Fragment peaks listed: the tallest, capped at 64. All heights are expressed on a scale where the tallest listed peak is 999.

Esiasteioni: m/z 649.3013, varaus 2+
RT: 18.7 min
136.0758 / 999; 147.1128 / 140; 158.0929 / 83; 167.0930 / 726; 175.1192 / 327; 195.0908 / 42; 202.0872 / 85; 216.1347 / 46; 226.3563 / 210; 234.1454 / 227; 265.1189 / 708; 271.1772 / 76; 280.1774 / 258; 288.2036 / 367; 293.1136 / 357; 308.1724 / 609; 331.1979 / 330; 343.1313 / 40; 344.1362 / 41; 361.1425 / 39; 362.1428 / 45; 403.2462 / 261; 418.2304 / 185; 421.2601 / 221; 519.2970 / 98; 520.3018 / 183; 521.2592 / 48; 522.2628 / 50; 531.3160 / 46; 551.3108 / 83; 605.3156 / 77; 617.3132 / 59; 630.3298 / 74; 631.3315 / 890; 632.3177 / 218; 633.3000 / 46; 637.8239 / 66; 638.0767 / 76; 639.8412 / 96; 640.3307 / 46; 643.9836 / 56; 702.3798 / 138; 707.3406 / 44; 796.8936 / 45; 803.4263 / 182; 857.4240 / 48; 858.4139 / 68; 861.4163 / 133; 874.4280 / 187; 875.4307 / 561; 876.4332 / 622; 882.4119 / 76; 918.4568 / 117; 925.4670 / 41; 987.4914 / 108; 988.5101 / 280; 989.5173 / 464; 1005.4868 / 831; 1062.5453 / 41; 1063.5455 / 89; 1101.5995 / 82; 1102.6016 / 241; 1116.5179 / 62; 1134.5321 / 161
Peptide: YESDTGNLSPSK (confidence 0.99)
PTMs: none
Elemental formula: C54H84N14O23
Monoisotopic mass: 1296.5834 Da
Precursor mass error: +3.6 ppm
Matched intensity: 34%
Residues the ladder does not order: G6-N7
Peak assignments: {"immonium Y": 136.0758, "y10": 1005.4868, "a2": 265.1189, "b2": 293.1136, "y3": 331.1979, "y2": 234.1454, "y4": 418.2304, "y8": 803.4263, "y11": 1134.5321, "y1": 147.1128, "y7": 702.3798, "y9": 918.4568, "y11-H2O": 1116.5179, "y5": 531.3160, "y2-H2O": 216.1347}

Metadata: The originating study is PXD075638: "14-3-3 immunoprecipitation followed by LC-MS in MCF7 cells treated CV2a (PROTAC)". Taxonomy: Homo sapiens. Experimental condition: strain: MCF7; material: cells; extract: pan-14-3-3 immunoprecipitation. Proteins were cut into peptides with trypsin. MS/MS on Orbitrap Exploris 480, fragmentation by HCD.